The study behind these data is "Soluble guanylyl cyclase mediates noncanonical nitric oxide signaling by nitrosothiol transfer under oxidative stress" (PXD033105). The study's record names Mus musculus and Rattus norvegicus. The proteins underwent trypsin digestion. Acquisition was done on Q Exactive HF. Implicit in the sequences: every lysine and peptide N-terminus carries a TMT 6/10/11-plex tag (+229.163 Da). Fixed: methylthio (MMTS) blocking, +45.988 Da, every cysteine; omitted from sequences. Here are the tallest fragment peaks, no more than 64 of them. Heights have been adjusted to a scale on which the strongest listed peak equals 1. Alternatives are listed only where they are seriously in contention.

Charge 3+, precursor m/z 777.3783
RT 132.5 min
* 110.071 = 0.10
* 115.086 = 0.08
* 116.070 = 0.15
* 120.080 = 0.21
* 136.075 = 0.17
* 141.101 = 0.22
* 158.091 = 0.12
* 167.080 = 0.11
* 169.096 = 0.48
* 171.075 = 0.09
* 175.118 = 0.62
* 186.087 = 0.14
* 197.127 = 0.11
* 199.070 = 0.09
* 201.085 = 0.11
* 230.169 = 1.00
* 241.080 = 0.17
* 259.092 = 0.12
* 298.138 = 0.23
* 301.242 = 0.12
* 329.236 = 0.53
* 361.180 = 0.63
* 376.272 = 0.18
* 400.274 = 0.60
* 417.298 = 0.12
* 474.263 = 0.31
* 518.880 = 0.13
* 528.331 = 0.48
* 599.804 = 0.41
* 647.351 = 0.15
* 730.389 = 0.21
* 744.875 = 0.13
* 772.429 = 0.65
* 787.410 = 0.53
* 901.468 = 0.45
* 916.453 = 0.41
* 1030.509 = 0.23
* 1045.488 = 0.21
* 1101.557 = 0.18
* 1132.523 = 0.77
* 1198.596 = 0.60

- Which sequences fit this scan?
  VAQSDGEESPAEEGQLLGER, 0.99

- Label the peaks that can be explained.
  y1 (175.12), y3 (361.18), y4 (474.26), y7 (772.43), y8 (901.47), y9 (1030.51), y11 (1198.60), y11 2+ (599.80), b1 (329.24), b2 (400.27), b3 (528.33), b5 (730.39), b6 (787.41), b7 (916.45), b8 (1045.49), b9 (1132.52), y1-NH3 (158.09), a1 (301.24), internal PA-CO (141.10), internal PA (169.10), internal GQ (186.09), internal AE (201.09), internal EE-H2O (241.08), internal EE (259.09), internal PAE (298.14), whole tag (230.17)

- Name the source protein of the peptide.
  Protein transport protein Sec31A (Sec31a, Q9Z2Q1, Rattus norvegicus), residues 523 to 542.

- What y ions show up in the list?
  y1, y3, y4, y7, y8, y9 and y11.